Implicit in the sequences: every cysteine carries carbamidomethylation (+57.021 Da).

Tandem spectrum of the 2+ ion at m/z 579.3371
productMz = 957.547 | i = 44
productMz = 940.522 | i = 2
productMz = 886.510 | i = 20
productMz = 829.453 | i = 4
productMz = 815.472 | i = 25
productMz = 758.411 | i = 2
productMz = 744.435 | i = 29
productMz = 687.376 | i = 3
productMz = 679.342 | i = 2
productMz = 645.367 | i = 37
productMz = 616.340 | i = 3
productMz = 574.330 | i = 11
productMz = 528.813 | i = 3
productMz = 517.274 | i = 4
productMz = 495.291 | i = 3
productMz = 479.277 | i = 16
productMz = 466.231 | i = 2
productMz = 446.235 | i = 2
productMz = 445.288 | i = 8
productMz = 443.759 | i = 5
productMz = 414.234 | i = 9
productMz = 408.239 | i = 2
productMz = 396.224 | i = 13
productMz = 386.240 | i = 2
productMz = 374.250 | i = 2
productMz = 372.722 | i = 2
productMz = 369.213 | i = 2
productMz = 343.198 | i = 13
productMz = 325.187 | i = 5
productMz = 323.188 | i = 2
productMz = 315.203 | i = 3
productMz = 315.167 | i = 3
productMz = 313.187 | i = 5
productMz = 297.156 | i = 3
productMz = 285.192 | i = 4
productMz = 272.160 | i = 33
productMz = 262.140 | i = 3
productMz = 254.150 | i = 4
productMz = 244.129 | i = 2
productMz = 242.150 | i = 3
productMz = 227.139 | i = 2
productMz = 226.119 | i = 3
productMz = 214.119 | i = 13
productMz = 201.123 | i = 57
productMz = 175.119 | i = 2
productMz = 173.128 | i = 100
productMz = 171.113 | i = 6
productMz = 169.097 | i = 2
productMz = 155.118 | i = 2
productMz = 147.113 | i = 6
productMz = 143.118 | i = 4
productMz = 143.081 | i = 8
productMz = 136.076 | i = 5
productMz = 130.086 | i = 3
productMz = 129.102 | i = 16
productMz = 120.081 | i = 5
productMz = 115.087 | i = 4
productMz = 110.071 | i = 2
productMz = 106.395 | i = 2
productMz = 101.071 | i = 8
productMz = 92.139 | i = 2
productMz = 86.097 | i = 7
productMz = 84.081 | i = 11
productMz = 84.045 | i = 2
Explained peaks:
- 147.11: y1 +K
- 374.25: y3 +AR
- 445.29: y4 +A
- 574.33: y5 +E
- 645.37: y6 +A
- 323.19: y6^2
- 744.44: y7 +V
- 372.72: y7^2
- 815.47: y8 +A
- 408.24: y8^2
- 886.51: y9 +A
- 443.76: y9^2
- 957.55: y10 +A
- 479.28: y10^2
- 528.81: y11^2 +V
- 201.12: b2 +TV
- 272.16: b3 +A
- 343.20: b4 +A
- 414.23: b5 +A
- 129.10: y1-18
- 130.09: y1-17
- 940.52: y10-17
- 254.15: b3-18
- 325.19: b4-18
- 396.22: b5-18
- 495.29: b6-18
- 173.13: a2
- 315.20: a4
- 386.24: a5
- 115.09: internal AA-28
- 143.08: internal AA
- 143.12: internal VA-28
- 171.11: internal VA
- 214.12: internal AAA
- 242.15: internal VAA
- 313.19: internal VAAA
- 84.05: immonium E-18
- 84.08: immonium K-17
Call: TVAAAVAEAARK (confidence 0.99)
Chemical formula: C49H88N16O16 | Theoretical neutral mass: 1156.6564 Da | Share of listed intensity explained: 87% | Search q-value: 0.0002 | Protein: Malic protein NAD-binding protein (Cthe_0344, A3DCA3) | Location: 373-384 | Species: Acetivibrio thermocellus | Observed mass: 1156.660 Da | Stretches of unproven order: A10-R11

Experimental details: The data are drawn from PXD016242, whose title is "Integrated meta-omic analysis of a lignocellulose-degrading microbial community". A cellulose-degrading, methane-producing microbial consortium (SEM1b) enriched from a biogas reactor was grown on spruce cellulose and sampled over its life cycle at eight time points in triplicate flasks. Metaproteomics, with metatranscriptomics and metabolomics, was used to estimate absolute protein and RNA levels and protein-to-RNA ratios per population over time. The sample: organism: SEM1b microbial consortium (Ruminiclostridium thermocellum, Coprothermobacter proteolyticus, Methanothermobacter thermautotrophicus and others); material: cells from culture; medium: spruce cellulose medium; time: 23 h. The proteins were cleaved with trypsin. Fragmentation was carried out by HCD, with Q Exactive as the instrument.